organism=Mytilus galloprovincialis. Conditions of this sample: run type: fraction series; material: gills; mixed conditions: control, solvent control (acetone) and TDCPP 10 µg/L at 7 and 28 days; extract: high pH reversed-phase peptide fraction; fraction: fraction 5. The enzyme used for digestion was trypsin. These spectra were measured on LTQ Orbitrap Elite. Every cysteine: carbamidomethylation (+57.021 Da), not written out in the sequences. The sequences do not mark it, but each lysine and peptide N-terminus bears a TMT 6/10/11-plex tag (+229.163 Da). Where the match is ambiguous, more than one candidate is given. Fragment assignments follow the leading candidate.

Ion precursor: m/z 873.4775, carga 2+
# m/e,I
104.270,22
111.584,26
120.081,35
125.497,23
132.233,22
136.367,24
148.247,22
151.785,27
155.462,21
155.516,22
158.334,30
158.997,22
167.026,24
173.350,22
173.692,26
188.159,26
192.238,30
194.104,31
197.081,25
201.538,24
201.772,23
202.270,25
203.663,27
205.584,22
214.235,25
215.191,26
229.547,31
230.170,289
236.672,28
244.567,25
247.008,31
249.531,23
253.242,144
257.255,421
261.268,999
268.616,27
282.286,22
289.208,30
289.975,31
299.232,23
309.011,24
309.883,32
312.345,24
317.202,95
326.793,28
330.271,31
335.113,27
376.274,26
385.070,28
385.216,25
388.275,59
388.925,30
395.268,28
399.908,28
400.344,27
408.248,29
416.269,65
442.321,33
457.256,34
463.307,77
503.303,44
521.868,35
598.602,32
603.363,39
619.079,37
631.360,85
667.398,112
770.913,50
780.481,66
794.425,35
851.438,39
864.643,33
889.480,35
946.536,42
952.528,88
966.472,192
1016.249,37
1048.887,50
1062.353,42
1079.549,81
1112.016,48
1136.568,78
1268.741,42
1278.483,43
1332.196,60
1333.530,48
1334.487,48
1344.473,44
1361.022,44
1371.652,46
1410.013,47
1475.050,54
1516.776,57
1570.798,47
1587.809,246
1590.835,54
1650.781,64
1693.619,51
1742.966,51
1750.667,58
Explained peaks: 230.170 is intact tag | 966.472 is b7 | 667.398 is y4 | 317.202 is b1 | 952.528 is y7 | 631.360 is b4 | 1079.549 is b8 | 1136.568 is b9 | 463.307 is y2 | 780.481 is y5 | 416.269 is b2 | 388.275 is a2 | 503.303 is b3 | 603.363 is a4 | 851.438 is b6 | 120.081 is imm F | 794.425 is b5 | 289.208 is a1 | 376.274 is y1
Peptide candidates:
- SVSQYGDIGFSK [99%]
Mods: only the fixed ones | Explained intensity: 26% | Backbone bonds with an ion: 11 of 11 | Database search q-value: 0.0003 | Protein match: phenylalanine--tRNA ligase (MGAL_10B027960, A0A8B6EBF2) | Measured neutral mass: 1744.940 Da